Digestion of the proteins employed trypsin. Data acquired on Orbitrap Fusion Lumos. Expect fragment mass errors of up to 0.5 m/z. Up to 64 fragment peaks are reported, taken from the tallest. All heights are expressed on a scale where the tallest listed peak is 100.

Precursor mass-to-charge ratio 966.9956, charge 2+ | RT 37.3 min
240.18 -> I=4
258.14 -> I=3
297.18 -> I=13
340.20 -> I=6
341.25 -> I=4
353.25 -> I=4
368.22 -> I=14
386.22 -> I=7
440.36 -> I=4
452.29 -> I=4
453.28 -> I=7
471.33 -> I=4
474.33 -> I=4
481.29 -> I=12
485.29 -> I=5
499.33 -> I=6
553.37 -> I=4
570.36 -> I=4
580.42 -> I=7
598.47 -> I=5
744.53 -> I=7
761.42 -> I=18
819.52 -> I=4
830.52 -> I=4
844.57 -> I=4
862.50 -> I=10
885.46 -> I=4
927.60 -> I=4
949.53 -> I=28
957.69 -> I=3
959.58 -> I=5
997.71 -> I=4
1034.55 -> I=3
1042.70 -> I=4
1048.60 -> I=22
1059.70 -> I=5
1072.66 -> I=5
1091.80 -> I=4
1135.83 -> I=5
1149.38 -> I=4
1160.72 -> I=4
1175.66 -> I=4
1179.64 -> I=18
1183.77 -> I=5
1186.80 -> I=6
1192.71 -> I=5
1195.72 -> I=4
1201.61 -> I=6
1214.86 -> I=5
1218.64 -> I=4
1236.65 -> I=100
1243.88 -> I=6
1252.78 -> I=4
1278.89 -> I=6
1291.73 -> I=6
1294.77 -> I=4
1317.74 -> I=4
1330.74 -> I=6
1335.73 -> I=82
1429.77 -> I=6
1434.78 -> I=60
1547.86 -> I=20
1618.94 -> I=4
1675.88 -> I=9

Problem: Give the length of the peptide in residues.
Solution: Residue count: 18.

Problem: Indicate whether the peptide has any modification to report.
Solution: No, there is none to report.

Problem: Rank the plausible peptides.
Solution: EQGAIVVGMVSTPFNVER
Conf.: 99%
Next best: none in contention

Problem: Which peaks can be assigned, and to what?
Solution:
y6	761.42
y7	862.50
y8	949.53
y9	1048.60
y10	1179.64
y11	1236.65
y12	1335.73
y13	1434.78
y14	1547.86
y15	1618.94
y16	1675.88
b2	258.14
b6	598.47
b9	885.46
y7-H2O	844.57
y11-H2O	1218.64
y12-H2O	1317.74
b2-H2O	240.18
b3-H2O	297.18
b4-H2O	368.22
b5-H2O	481.29
b6-H2O	580.42
b13-NH3	1252.78
a5	471.33
a6	570.36

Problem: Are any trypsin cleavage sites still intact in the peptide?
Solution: Zero.

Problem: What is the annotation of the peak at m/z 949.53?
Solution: The signal at m/z 949.53 is annotated y8: the last 8 residues (STPFNVER), charge 1+.

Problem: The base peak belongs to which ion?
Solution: That peak, m/z 1236.65, is y11: the last 11 residues (GMVSTPFNVER), charge 1+.

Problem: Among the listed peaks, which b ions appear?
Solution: b2, b6 and b9.